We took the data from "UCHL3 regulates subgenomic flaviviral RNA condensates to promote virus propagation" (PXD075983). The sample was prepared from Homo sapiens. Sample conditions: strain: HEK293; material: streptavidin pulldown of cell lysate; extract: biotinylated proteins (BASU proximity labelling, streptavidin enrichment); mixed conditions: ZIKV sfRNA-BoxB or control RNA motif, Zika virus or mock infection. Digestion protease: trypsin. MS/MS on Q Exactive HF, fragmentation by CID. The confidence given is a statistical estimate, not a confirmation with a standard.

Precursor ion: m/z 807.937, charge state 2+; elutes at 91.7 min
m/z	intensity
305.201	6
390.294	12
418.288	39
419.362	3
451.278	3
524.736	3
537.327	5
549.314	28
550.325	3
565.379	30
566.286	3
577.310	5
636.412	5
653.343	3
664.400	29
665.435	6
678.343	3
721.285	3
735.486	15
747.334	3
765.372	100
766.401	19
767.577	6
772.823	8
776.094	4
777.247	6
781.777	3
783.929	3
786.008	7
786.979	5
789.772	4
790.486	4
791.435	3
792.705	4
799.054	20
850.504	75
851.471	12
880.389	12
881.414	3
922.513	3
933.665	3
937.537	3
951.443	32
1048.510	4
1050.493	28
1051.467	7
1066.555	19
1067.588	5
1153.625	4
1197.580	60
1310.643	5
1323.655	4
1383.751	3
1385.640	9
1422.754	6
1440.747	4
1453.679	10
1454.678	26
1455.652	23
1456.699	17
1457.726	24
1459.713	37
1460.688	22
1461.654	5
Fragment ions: 549.314: y5 | 678.343: y6 | 765.372: y7 | 880.389: y8 | 951.443: y9 | 1050.493: y10 | 1197.580: y11 | 418.288: b1 | 565.379: b2 | 735.486: b4 | 850.504: b5 | 937.537: b6 | 1066.555: b7 | 1153.625: b8 | 1440.747: b11 | 747.334: y7-H2O | 1323.655: b10-H2O | 1422.754: b11-H2O | 390.294: a1 | 550.325: y5 13C
Sequence: (tmtpro)-LFVADSESSTVR (0.99)
Mods: a TMTpro tag on the N-terminus; Chemical formula: C64[13C]7H116N16[15N]2O24; Share of listed intensity explained: 55%; Protein: NHL repeat-containing protein 2 (NHLRC2, Q8NBF2); Specificity: one end was not made by the enzyme; Order not fixed by the main ion series: S9-V11